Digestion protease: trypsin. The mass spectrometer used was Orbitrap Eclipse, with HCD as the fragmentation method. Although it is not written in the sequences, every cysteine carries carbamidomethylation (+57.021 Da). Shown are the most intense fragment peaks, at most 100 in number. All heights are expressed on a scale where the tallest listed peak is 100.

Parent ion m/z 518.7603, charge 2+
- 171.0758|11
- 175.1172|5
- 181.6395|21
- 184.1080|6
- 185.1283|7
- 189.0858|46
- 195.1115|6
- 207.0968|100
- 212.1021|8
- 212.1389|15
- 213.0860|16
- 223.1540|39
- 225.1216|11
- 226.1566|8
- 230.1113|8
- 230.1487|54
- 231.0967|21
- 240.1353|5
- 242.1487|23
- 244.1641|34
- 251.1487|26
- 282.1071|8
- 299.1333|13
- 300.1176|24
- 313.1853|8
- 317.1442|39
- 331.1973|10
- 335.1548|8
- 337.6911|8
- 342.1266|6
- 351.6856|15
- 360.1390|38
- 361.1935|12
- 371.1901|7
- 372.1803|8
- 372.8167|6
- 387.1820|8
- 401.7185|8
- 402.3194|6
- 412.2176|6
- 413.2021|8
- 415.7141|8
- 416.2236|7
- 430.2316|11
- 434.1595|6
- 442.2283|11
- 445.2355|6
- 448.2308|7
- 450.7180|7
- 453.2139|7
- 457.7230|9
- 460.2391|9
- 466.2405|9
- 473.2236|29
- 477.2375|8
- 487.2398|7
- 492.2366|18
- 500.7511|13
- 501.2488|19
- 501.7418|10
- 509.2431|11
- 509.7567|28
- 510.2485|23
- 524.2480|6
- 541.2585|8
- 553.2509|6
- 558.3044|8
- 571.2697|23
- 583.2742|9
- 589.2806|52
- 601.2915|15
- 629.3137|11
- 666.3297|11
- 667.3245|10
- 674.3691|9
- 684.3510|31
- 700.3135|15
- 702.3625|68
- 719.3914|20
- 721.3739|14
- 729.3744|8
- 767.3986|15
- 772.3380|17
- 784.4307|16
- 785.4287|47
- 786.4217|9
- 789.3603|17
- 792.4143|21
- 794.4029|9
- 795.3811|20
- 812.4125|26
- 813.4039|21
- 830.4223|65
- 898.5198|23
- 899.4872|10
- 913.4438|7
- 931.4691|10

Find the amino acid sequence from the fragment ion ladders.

Precursor at m/z 518.7603 and 2+, hence neutral mass 1035.506 Da.

With a proton (1.007) as the starting point, the b ladder from the N-terminus reads:
b2 230.1487: +229.1414 = a gap that may be K + T (this step gives no order)
b3 331.1973: +101.0486 = T
b4 460.2391: +129.0418 = E
b5 589.2806: +129.0415 = E
b6 702.3625: +113.0819 = L/I
b7 830.4223: +128.0598 = Q
b8 931.4691: +101.0468 = T
End of the b ladder to MH+ - H2O: 87.03 = S

What the steps support is <gap 229.1414>TEELQTS; they leave the rest open. L is written for L/I.

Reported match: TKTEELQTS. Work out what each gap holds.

- TK: calculated 229.143, observed 229.1414
Whole peptide: calculated 1035.508 Da, measured 1035.506.

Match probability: 0.99
Fragment matches: 207.10: y2+, 335.15: y3+, 230.15: b2+, 331.20: b3+, 460.24: b4+, 589.28: b5+, 702.36: b6+, 351.69: b6++, 830.42: b7+, 415.71: b7++, 931.47: b8+, 466.24: b8++, 189.09: y2-H2O+, 317.14: y3-H2O+, 430.23: y4-H2O+, 789.36: y7-H2O+, 212.14: b2-H2O+, 313.19: b3-H2O+, 442.23: b4-H2O+, 571.27: b5-H2O+, 684.35: b6-H2O+, 812.41: b7-H2O+, 457.72: b8-NH3++, 674.37: a6+, 509.76: precursor-H2O++, 510.25: precursor-NH3++, 212.10: QT-H2O internal, 213.09: TE-H2O internal, 230.11: QT internal, 231.10: TE internal, 242.15: LQ internal, 342.13: TEE-H2O internal, 360.14: TEE internal, 371.19: ELQ internal, 473.22: TEEL internal